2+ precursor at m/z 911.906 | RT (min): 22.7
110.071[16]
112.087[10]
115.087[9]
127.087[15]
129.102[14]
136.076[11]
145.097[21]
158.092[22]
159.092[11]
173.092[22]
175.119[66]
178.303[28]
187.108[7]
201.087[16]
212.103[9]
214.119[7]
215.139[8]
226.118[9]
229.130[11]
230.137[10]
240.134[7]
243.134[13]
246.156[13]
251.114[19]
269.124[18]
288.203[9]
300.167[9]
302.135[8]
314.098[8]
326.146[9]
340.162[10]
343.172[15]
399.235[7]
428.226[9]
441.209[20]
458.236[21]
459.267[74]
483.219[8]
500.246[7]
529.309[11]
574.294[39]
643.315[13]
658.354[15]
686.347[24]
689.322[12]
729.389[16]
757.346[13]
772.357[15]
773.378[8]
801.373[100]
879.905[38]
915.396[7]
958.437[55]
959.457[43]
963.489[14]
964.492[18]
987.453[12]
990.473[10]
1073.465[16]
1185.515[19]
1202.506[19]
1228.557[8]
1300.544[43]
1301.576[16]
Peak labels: y1 +R 175.119, y2 +A 246.156, y4 +VN 459.267, y5 +D 574.294, y6 +D 689.322, b2 +TA 173.092, b3 +E 302.135, b4 +R 458.236, b6 +VE 686.347, b7 +D 801.373, b8 +W 987.453, y1-NH3 158.092, y2-NH3 229.130, y3-NH3 343.172, y7-CH4SO 772.357, y8-CH4SO 958.437, y9-CH4SO 1073.465, y10-CH4SO 1202.506, y11-CH4SO 1301.576, b4-NH3 441.209, b10-CH4SO 1185.515, b11-CH4SO 1300.544, a2 145.097, a6 658.354, a7 773.378, a8 959.457, parent-CH4SO++ 879.905, internal AE 201.087, internal VN 214.119, internal RVED 500.246, immonium R-NH3 112.087, immonium W 159.092
Ranking:
- TAERVEDWM(+15.99)DDVNAR	99%
Mods: oxidation on M9; Formula: C74H115N23O29S; Calculated monoisotopic mass: 1821.7952 Da; Backbone bonds with an ion: 11 of 14; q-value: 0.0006; Cleavage: one end was not made by the enzyme; Residues whose order the peaks leave open: T1-A2, V5-E6, V12-N13

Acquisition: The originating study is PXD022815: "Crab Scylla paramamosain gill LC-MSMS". The sample is from Scylla paramamosain. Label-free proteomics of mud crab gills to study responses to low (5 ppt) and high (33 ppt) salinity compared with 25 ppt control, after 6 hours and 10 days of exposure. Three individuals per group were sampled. The digestion used trypsin. Setup: Orbitrap Fusion Lumos, HCD.